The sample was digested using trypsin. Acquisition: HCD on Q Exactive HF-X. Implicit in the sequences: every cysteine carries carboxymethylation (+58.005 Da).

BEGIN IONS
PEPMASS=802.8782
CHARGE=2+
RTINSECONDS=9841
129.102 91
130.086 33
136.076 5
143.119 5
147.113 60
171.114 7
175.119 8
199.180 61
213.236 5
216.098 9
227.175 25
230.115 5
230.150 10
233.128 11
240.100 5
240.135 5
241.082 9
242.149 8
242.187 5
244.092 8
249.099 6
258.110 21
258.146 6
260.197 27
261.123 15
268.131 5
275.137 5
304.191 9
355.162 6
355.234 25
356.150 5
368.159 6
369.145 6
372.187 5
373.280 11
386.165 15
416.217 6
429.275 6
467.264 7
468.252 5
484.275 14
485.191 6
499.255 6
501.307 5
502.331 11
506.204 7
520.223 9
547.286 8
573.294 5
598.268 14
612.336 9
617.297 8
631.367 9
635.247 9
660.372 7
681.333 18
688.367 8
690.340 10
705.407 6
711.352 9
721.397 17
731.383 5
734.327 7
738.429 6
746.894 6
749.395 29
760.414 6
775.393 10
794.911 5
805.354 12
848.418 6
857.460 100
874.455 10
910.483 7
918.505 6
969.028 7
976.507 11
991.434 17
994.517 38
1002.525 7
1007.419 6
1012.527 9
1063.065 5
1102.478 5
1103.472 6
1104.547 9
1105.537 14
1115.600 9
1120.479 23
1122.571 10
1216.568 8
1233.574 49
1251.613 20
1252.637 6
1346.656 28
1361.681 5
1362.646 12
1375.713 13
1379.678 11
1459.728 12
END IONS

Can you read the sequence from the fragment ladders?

The precursor is at m/z 802.8782, its charge is 2+, and its neutral mass is 1603.742 Da.

Here is the y series, read from the C-terminus and starting from water plus a proton (19.018):
y1 147.113: +128.095 = K
y ion 520.223: +373.110 = unidentified residues
y ion 635.247: +115.024 = D
y ion 734.327: +99.080 = V
y ion 805.354: +71.027 = A
y ion 991.434: +186.080 = W
y ion 1120.479: +129.045 = E
y ion 1233.574: +113.095 = L/I
Between the last y ion and the whole peptide (MH+): 371.18 = unidentified residues

b ions: N-terminus first, starting mass one proton (1.007):
b2 244.092: +243.085 = maybe D + Q, or E + N, or G + W; order not shown
b3 372.187: +128.095 = K

Result: (243.085 Da)KLEWAVD(373.110 Da)K, incomplete where a mass is shown. I and L are not distinguished.

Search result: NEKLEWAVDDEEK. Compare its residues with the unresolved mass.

NE accounts for the 243.085 gap (calc. 243.086).
DEE accounts for the 373.110 gap (calc. 373.112).
Peptide mass: 1603.737 Da (calculated).

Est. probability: 99%
Annotation: 129.102 y1-H2O+, 130.086 y1-NH3+, 147.113 y1+, 216.098 a2+, 244.092 b2+, 258.146 y2-H2O+, 355.162 b3-NH3+, 372.187 b3+, 467.264 b4-H2O+, 468.252 b4-NH3+, 520.223 y4+, 635.247 y5+, 681.333 y11++, 734.327 y6+, 805.354 y7+, 991.434 y8+, 1102.478 y9-H2O+, 1103.472 y9-H2O+ isotope, 1120.479 y9+, 1233.574 y10+
Probably mixed in: LIQEQHPEEELIK/2 at m/z 803.43, with 227.175 b2+, 260.197 y2+, 355.234 b3+, 373.280 y3+, 484.275 b4+, 612.336 b5+, 631.367 y5+, 749.395 b6+, 857.460 y7+, 994.517 y8+, 1122.571 y9+, 1251.613 y10+, 1346.656 b11+, 1379.678 y11+